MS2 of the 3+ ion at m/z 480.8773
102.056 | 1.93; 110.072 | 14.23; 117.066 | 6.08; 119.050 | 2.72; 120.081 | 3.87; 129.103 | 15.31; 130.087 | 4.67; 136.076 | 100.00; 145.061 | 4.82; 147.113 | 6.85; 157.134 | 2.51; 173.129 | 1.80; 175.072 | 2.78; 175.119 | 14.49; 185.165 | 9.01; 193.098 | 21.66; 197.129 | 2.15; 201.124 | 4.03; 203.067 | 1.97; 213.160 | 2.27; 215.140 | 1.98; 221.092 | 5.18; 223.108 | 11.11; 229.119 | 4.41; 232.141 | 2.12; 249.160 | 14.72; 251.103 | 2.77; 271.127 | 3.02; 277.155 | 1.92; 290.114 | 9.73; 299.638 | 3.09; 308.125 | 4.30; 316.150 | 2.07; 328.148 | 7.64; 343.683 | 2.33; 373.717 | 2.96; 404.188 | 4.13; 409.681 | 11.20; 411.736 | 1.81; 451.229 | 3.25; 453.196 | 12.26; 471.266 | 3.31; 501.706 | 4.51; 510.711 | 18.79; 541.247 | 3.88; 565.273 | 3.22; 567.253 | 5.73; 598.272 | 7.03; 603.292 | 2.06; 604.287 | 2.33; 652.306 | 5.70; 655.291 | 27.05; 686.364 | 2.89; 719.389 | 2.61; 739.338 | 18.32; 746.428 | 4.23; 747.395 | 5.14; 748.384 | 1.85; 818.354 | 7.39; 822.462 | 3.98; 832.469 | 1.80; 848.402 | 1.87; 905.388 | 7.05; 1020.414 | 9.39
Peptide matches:
1. GSYIDSYGGHNDR | 0.99
Mass error: +2.4 ppm
Share of listed intensity explained: 74%
Bond coverage: 10 of 12
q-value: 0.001
Explained peaks: 110.072 imm H | 117.066 a2+ | 136.076 imm Y | 145.061 b2+ | 175.072 int(DS-CO) | 175.119 y1+ | 193.098 int(YG-CO) | 201.124 int(ID-CO) | 203.067 int(DS) | 221.092 int(YG) | 223.108 int(SY-CO) | 229.119 int(ID) | 249.160 int(YI-CO) | 251.103 int(SY) | 271.127 y4++ | 277.155 int(YI) | 290.114 b3-H2O+ | 299.638 y5++ | 308.125 b3+ | 316.150 int(IDS) | 328.148 y6++ | 404.188 y3+ | 409.681 y7++ | 453.196 y8++ | 501.706 y9-H2O++ | 510.711 y9++ | 541.247 y4+ | 567.253 y10++ | 598.272 y5+ | 655.291 y6+ | 818.354 y7+ | 905.388 y8+ | 1020.414 y9+

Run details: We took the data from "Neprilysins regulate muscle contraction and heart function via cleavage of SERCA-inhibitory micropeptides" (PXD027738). The sample material stems from Drosophila melanogaster. Sample details: material: third instar larvae; genotype: mef2-Gal4 > UAS-Nep4A::roGFP (muscle overexpression of GFP-tagged Nep4); treatment: bait: Nep4A::roGFP; extract: anti-GFP pull-down, on-bead tryptic digest. Digestion: trypsin. Acquisition was done on Q Exactive.